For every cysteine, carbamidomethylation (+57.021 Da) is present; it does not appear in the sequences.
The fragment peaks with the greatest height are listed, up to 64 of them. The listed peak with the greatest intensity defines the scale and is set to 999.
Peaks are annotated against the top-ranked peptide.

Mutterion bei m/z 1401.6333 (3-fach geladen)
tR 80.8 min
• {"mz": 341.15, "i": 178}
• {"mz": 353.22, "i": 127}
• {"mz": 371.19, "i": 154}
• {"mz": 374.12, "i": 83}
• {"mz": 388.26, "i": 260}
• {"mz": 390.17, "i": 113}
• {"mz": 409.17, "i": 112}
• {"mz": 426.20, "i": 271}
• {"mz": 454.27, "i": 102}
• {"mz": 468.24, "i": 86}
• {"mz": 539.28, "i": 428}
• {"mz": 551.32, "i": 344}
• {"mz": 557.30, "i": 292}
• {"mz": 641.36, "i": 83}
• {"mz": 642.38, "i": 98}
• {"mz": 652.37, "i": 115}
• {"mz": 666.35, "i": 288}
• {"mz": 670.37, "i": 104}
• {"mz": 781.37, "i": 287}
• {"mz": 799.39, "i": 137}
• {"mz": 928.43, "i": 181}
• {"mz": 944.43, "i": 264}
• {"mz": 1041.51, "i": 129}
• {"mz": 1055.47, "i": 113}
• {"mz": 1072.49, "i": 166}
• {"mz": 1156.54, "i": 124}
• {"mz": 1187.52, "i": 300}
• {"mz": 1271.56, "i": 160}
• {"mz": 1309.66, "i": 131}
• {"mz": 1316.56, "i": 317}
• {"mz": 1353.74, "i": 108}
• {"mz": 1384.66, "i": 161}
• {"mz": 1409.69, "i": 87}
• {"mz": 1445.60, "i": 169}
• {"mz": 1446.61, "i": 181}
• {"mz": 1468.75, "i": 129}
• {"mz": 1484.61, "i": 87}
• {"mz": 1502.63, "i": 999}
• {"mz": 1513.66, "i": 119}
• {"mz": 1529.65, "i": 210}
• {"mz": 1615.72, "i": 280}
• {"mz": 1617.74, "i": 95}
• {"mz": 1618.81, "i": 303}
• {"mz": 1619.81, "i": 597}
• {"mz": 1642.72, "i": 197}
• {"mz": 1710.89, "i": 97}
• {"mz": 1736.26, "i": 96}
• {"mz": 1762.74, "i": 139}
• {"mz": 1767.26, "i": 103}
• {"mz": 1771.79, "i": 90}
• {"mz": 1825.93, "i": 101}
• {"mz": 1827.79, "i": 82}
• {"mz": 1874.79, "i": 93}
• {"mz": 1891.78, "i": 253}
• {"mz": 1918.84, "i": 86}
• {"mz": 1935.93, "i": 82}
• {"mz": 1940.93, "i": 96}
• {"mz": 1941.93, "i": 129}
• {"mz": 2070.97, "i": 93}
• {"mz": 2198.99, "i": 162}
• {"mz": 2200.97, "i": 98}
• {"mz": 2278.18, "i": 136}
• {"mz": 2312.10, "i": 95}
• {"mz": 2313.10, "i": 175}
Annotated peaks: 388.26 = y3; 551.32 = y4; 666.35 = y5; 781.37 = y6; 944.43 = y7; 1072.49 = y8; 1187.52 = y9; 1316.56 = y10; 1445.60 = y11; 1502.63 = y12; 1615.72 = y13; 1762.74 = y14; 1891.78 = y15; 1767.26 = y29++; 371.19 = b4; 557.30 = b6; 670.37 = b7; 1353.74 = b13; 1468.75 = b14; 799.39 = b15++; 1710.89 = b16; 1825.93 = b17; 1940.93 = b18; 2198.99 = b20; 2312.10 = b21; 1156.54 = b21++; 1055.47 = y8-NH3; 1484.61 = y12-H2O; 1827.79 = y15-CH4SO; 539.28 = b6-H2O; 652.37 = b7-H2O; 642.38 = a7; 374.12 = EDE internal; 390.17 = IEM[+15.9949] internal; 454.27 = PIDK internal; 1446.61 = y11 M+1; 1941.93 = b18 M+1; 2313.10 = b21 M+1
Peptide matches:
1) GEALSVLPIDKTEDELDDEEIEM[+15.9949]LGEEDQYDDYLQK (very high)
Modified residues: oxidation on M23 | Mass error: -0.1 ppm | Cleavages seen: 23 of 35 | From protein: HEAT repeat domain containing protein (EHI_064450, C4M0B4) | Location: 774-809 | Precursor neutral mass: 4201.878 Da | Residues whose order the peaks leave open: G1-L4, S5-V6, P8-E13, L34-K36

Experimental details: The sample under study is from Entamoeba histolytica HM-1:IMSS. Sample conditions: strain: HM-1:IMSS; material: trophozoites; genotype: empty vector (pEhEx-HA mock); treatment: DSP crosslinking; medium: BIS medium; extract: anti-HA co-immunoprecipitation eluate. Cleaved with trypsin. Recorded on Orbitrap Fusion Lumos.